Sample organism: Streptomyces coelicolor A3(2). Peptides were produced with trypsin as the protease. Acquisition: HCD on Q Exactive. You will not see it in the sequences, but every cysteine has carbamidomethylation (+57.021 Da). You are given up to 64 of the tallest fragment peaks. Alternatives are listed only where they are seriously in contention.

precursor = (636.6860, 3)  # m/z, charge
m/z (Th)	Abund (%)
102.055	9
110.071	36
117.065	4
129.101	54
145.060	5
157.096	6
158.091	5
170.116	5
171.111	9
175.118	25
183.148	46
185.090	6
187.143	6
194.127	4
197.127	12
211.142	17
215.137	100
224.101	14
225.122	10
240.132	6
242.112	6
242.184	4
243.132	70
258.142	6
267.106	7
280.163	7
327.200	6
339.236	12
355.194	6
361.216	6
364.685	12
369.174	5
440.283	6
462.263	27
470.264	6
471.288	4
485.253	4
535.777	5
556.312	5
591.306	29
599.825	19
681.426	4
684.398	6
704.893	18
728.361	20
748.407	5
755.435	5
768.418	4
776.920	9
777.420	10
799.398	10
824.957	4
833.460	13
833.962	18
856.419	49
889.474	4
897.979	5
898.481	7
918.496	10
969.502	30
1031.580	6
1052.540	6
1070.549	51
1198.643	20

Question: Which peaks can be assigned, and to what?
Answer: 215.137: a2 | 243.132: b2 | 1070.549: y10 | 856.419: y8 | 183.148: internal-PI-CO | 110.071: immonium H | 969.502: y9 | 591.306: y5 | 462.263: y4 | 175.118: y1 | 728.361: y6 | 1198.643: y11 | 599.825: y11²⁺ | 833.962: y16²⁺ iso1 | 704.893: y13²⁺ | 211.142: internal-PI | 224.101: internal-GSP-H2O | 833.460: y16²⁺ | 364.685: y6²⁺ | 339.236: internal-PIK | 225.122: b2-H2O | 777.420: y15²⁺ iso1 | 799.398: y7 | 102.055: immonium E | 171.111: internal-LG | 776.920: y15²⁺ | 267.106: internal-HE | 898.481: y17²⁺ iso1 | 355.194: internal-LGSP | 242.112: internal-GSP | 1052.540: y10-H2O | 258.142: internal-LGS | 440.283: internal-PIKT | 361.216: y3 | 240.132: internal-LGS-H2O | 157.096: internal-SP-CO | 185.090: internal-SP | 535.777: y10²⁺ | 158.091: y1-NH3 | 897.979: y17²⁺ | 748.407: y14²⁺ | 145.060: internal-GS | 242.184: internal-IK | 485.253: y9²⁺ | 117.065: internal-GS-CO | 889.474: y17-NH3²⁺

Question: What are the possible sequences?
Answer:
1. IELGSPIKTLGAHETSVR, near certain, 99%

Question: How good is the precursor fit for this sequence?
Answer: Referenced to the computed m/z of 636.6898, the error is -6.0 ppm.

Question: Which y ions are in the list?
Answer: y1, y3, y4, y5, y6, y7, y8, y9, y10, y11, y13, y14, y15, y16 and y17.

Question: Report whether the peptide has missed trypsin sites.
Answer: 1 left uncut: after K8.

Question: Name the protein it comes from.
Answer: Large ribosomal subunit protein bL9 (rplI, Q9X8U5), residues 115 to 132.